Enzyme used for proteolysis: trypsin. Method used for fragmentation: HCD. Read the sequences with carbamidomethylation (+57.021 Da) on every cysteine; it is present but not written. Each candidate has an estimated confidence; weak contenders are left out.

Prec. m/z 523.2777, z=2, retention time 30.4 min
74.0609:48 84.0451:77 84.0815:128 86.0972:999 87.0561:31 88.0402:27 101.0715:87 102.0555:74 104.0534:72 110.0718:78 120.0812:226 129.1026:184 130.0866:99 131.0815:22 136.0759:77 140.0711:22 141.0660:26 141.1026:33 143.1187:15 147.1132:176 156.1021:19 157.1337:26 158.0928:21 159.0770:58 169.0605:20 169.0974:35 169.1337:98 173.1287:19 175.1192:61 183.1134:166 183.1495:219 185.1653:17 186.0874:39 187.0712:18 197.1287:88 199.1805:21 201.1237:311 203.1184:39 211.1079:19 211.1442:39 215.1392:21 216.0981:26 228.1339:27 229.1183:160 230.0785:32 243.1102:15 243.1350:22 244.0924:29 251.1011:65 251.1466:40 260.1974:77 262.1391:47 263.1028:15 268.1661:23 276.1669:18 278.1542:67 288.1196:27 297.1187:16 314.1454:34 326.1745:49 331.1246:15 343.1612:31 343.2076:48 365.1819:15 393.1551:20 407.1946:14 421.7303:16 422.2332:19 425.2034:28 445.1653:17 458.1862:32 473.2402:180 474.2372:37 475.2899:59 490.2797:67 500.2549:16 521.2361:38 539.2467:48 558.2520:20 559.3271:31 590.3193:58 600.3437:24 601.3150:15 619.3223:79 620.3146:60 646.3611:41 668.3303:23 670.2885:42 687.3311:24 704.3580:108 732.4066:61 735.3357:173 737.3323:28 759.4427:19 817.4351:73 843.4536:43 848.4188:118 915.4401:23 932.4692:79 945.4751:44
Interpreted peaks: [(147.1132, "y1 +K"), (260.1974, "y2 +L"), (475.2899, "y4 +SQ"), (590.3193, "y5 +D"), (704.3580, "y6 +N"), (817.4351, "y7 +L"), (932.4692, "y8 +D"), (229.1183, "b2 +LD"), (129.1026, "y1-H2O"), (130.0866, "y1-NH3"), (687.3311, "y6-NH3"), (915.4401, "y8-NH3"), (211.1079, "b2-H2O"), (201.1237, "a2"), (331.1246, "internal DSQ"), (343.1612, "internal DLN"), (445.1653, "internal NDSQ"), (458.1862, "internal DLND"), (84.0451, "Imm-Q-NH3"), (84.0815, "Imm-K-NH3"), (86.0972, "Imm-L/I"), (87.0561, "Imm-N"), (88.0402, "Imm-D"), (101.0715, "Imm-Q")]
Best match: LDLNDSQLK
Conf.: 90%
Not ruled out: -
Formula: C44H76N12O17
Matched intensity: 44%
Bond coverage: 7 of 8
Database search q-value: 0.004
Precursor neutral mass: 1044.541 Da